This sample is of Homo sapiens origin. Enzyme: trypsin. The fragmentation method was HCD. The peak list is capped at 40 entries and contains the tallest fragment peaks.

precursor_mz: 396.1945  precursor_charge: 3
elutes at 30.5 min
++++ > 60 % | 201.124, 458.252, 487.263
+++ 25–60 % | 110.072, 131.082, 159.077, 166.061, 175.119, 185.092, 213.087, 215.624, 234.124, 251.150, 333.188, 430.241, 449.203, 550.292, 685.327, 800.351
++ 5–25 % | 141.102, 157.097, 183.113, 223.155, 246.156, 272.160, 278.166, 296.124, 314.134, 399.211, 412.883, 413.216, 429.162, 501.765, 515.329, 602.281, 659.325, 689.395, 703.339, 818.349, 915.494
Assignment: SAIPDTDGPSAR, probability 0.99
Intensity explained: 52% | Protein match: Protocadherin-12 (PCDH12, Q9NPG4) | Stretches of unproven order: S1-A2, P4-D5, T6-D7
Labelled peaks: 487.263 is y5, 333.188 is y3, 430.241 is y4, 213.087 is int(PD), 215.624 is y4^2, 185.092 is int(PS), 800.351 is y8-H2O, 131.082 is a2, 159.077 is b2, 175.119 is y1, 449.203 is y9-H2O^2, 685.327 is y7-H2O, 296.124 is int(PDT-H2O), 429.162 is int(PDTD), 703.339 is y7, 314.134 is int(PDT), 272.160 is b3, 157.097 is int(PS-CO), 246.156 is y2, 413.216 is y4-NH3